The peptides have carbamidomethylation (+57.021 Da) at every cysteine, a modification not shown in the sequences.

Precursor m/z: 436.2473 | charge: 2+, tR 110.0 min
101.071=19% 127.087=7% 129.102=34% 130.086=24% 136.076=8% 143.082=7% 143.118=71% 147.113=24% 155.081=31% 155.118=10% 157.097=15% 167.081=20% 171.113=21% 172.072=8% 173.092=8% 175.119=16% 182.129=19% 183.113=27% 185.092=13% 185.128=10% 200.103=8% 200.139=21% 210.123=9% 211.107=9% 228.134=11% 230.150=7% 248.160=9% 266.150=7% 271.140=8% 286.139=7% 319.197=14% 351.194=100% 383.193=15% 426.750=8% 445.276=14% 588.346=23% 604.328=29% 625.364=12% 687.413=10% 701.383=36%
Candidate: AVPGLDATK
Match confidence: secure
Formula: C38H66N10O13
Calculated mass: 870.4811 Da
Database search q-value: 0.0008
Protein: BMA-PPM-1 (bma-ppm-1.a, A0A1U7F423)
Residues: 216-224
Precursor neutral mass: 870.480 Da
Fragment annotation:
101.071=19% [none] 127.087=7% [PG-CO internal] 129.102=34% [y(1)-H2O] 130.086=24% [y(1)-NH3] 136.076=8% [none] 143.082=7% [none] 143.118=71% [a(2)] 147.113=24% [y(1)] 155.081=31% [PG internal] 155.118=10% [none] 157.097=15% [none] 167.081=20% [none] 171.113=21% [b(2)] 172.072=8% [none] 173.092=8% [AT internal] 175.119=16% [none] 182.129=19% [none] 183.113=27% [none] 185.092=13% [none] 185.128=10% [none] 200.103=8% [none] 200.139=21% [none] 210.123=9% [none] 211.107=9% [none] 228.134=11% [none] 230.150=7% [y(2)-H2O] 248.160=9% [y(2)] 266.150=7% [none] 271.140=8% [none] 286.139=7% [GLD internal] 319.197=14% [y(3)] 351.194=100% [y(7)^2] 383.193=15% [PGLD internal] 426.750=8% [none] 445.276=14% [none] 588.346=23% [none] 604.328=29% [y(6)] 625.364=12% [none] 687.413=10% [none] 701.383=36% [y(7)]

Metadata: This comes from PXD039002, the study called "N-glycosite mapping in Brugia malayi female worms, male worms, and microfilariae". Sampled organism(s): Brugia malayi. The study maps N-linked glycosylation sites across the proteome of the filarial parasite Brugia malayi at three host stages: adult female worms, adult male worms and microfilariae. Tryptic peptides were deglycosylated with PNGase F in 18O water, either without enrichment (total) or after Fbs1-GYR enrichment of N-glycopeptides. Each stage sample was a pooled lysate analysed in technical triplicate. Sample details: material: whole worms; time: adult male; treatment: PNGase F deglycosylation in 18O water; extract: total tryptic peptides (no enrichment). The proteins had been digested by trypsin. The instrument was Q Exactive.